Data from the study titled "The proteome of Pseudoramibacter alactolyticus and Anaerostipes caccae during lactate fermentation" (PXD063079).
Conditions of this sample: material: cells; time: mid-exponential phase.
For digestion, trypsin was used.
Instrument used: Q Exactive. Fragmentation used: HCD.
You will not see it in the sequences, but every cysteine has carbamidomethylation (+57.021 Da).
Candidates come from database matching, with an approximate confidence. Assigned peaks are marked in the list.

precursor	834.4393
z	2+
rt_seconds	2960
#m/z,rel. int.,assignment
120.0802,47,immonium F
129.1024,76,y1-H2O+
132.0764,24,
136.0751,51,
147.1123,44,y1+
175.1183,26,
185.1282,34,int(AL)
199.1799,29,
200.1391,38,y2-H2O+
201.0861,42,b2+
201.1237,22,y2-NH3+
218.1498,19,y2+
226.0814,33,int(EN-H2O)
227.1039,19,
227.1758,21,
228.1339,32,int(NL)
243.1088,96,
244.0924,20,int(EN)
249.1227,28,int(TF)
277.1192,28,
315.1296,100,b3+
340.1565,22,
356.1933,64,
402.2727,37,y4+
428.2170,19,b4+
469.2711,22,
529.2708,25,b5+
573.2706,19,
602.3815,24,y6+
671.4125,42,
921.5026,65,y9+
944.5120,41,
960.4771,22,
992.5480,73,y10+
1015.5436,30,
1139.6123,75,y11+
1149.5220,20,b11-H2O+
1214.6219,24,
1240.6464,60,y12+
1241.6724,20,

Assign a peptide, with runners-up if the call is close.
AENLTFAGFDTVALAK (confident)

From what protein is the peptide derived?
Diaminopimelate decarboxylase (lysA, E6MGC1, Pseudoramibacter alactolyticus), residues 2 to 17.

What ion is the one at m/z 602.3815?
Peak m/z 602.3815 -> y6+: the last 6 residues (TVALAK), charge 1+.

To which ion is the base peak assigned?
m/z 315.1296 represents b3+, namely the first 3 residues (AEN), charge 1+.

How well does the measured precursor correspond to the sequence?
The error is +4.4 ppm relative to the theoretical m/z of 834.4356.